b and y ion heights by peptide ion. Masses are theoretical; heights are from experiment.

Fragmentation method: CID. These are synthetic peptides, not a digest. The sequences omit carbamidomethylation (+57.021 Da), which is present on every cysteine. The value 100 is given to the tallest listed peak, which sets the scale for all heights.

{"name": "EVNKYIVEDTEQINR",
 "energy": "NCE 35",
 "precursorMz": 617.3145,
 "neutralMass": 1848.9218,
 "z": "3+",
 "ions": [[229.118,8,"b2"],[289.162,28,"y2"],[374.205,6,"b6^2"],[380.701,6,"y6^2"],[402.246,28,"y3"],[423.740,6,"b7^2"],[438.215,6,"y7^2"],[471.256,14,"b4"],[488.261,17,"b8^2"],[502.736,22,"y8^2"],[530.305,33,"y4"],[545.774,14,"b9^2"],[552.270,17,"y9^2"],[596.298,97,"b10^2"],[608.812,100,"y10^2"],[634.320,6,"b5"],[659.347,17,"y5"],[660.820,19,"b11^2"],[690.344,6,"y11^2"],[724.849,22,"b12^2"],[747.404,14,"b6"],[754.391,6,"y12^2"],[760.395,8,"y6"],[781.391,39,"b13^2"],[811.413,8,"y13^2"],[838.412,19,"b14^2"],[846.472,6,"b7"],[875.422,11,"y7"],[975.515,6,"b8"],[1004.464,8,"y8"]]}

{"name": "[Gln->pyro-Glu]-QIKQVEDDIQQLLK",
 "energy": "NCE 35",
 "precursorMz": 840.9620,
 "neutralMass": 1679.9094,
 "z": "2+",
 "ions": [[260.197,4,"y2"],[353.218,11,"b3"],[373.281,7,"y3"],[470.225,2,"b8^2"],[481.277,17,"b4"],[501.340,10,"y4"],[526.767,2,"b9^2"],[580.345,22,"b5"],[590.796,3,"b10^2"],[600.827,5,"y10^2"],[629.398,16,"y5"],[654.825,16,"b11^2"],[664.856,2,"y11^2"],[709.388,12,"b6"],[711.367,22,"b12^2"],[728.904,36,"y12^2"],[742.482,36,"y6"],[824.415,27,"b7"],[857.509,39,"y7"],[939.442,25,"b8"],[972.536,54,"y8"],[1052.526,14,"b9"],[1101.579,100,"y9"],[1180.584,10,"b10"],[1200.647,81,"y10"],[1308.643,13,"b11"],[1328.706,21,"y11"],[1421.727,9,"b12"],[1534.811,8,"b13"]]}

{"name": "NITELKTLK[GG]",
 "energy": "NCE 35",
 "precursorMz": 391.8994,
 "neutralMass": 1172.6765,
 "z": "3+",
 "ions": [[228.134,22,"b2"],[261.156,9,"y1"],[302.195,1,"y4^2"],[329.182,1,"b3"],[350.205,2,"b6^2"],[358.737,4,"y5^2"],[374.240,5,"y2"],[400.729,2,"b7^2"],[423.258,2,"y6^2"],[457.271,2,"b8^2"],[458.225,2,"b4"],[473.782,100,"y7^2"],[530.324,20,"y8^2"],[571.309,1,"b5"],[603.382,2,"y4"],[716.466,8,"y5"]]}

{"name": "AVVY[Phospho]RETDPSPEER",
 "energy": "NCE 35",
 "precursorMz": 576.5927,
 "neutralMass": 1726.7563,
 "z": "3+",
 "ions": [[171.113,3,"b2"],[265.632,3,"y4^2"],[270.181,2,"b3"],[304.162,3,"y2"],[357.674,48,"y6^2"],[399.681,2,"b6^2"],[415.188,5,"y7^2"],[433.204,1,"y3"],[450.205,7,"b7^2"],[507.718,35,"b8^2"],[513.211,2,"b4"],[530.257,24,"y4"],[556.245,4,"b9^2"],[599.761,8,"b10^2"],[608.284,2,"y10^2"],[617.289,4,"y5"],[712.808,2,"b12^2"],[714.342,33,"y6"],[729.798,18,"y11^2"],[777.330,5,"b13^2"],[779.333,100,"y12^2"],[798.355,2,"b6"],[829.369,7,"y7"],[899.402,3,"b7"],[1014.429,27,"b8"]]}

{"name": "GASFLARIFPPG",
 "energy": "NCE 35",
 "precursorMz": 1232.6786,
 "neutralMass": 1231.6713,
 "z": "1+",
 "ions": [[417.213,2,"y4"],[476.250,9,"b5"],[547.287,9,"b6"],[686.398,34,"y6"],[703.389,86,"b7"],[757.436,12,"y7"],[816.473,34,"b8"],[870.520,11,"y8"],[963.541,100,"b9"],[1017.588,16,"y9"],[1060.594,14,"b10"],[1104.620,13,"y10"],[1157.647,10,"b11"],[1175.657,20,"y11"]]}

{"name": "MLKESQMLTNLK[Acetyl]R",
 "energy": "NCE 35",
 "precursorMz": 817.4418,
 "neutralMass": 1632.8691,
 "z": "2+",
 "ions": [[245.132,1,"b2"],[345.224,15,"y2"],[359.184,2,"b6^2"],[373.227,4,"b3"],[424.704,1,"b7^2"],[458.309,14,"y3"],[459.266,3,"y7^2"],[502.269,35,"b4"],[572.352,30,"y4"],[589.301,12,"b5"],[631.332,2,"y10^2"],[645.333,3,"b11^2"],[673.399,64,"y5"],[695.380,100,"y11^2"],[717.360,28,"b6"],[730.386,2,"b12^2"],[751.922,19,"y12^2"],[786.483,77,"y6"],[848.400,15,"b7"],[917.524,43,"y7"],[961.485,26,"b8"],[1045.582,32,"y8"],[1062.532,16,"b9"],[1132.614,98,"y9"],[1176.575,9,"b10"],[1261.657,74,"y10"],[1289.659,10,"b11"],[1389.752,7,"y11"],[1459.765,21,"b12"]]}

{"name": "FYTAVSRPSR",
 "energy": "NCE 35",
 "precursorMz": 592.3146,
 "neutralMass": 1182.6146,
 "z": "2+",
 "ions": [[175.119,23,"y1"],[262.151,16,"y2"],[301.672,13,"y5^2"],[311.139,58,"b2"],[351.206,13,"y6^2"],[359.204,100,"y3"],[386.725,29,"y7^2"],[412.187,45,"b3"],[413.216,10,"b7^2"],[437.249,97,"y8^2"],[483.224,29,"b4"],[505.259,16,"b9^2"],[515.305,23,"y4"],[518.780,65,"y9^2"],[582.292,55,"b5"],[602.337,29,"y5"],[669.324,6,"b6"],[701.405,32,"y6"],[772.442,29,"y7"],[825.425,90,"b7"],[873.490,48,"y8"],[922.478,3,"b8"],[1009.510,65,"b9"],[1036.553,3,"y9"]]}

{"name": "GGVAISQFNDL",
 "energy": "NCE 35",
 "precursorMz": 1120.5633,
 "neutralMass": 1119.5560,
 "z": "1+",
 "ions": [[398.240,2,"b5"],[485.272,6,"b6"],[508.240,13,"y4"],[613.330,19,"b7"],[636.299,28,"y5"],[723.331,72,"y6"],[760.399,45,"b8"],[836.415,36,"y7"],[874.442,24,"b9"],[907.452,27,"y8"],[989.469,100,"b10"],[1006.520,4,"y9"],[1063.542,11,"y10"]]}

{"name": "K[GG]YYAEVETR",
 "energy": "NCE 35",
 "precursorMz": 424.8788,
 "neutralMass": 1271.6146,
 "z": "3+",
 "ions": [[175.119,6,"y1"],[203.108,2,"y3^2"],[252.642,39,"y4^2"],[276.167,21,"y2"],[285.140,3,"b3^2"],[317.164,5,"y5^2"],[320.658,14,"b4^2"],[352.682,4,"y6^2"],[385.179,65,"b5^2"],[405.209,100,"y3"],[406.208,40,"b2"],[434.714,30,"b6^2"],[499.235,18,"b7^2"],[504.278,47,"y4"],[515.746,25,"y8^2"],[549.759,3,"b8^2"],[569.272,8,"b3"],[633.320,9,"y5"],[640.309,17,"b4"],[704.357,2,"y6"],[769.352,40,"b5"],[868.420,3,"b6"]]}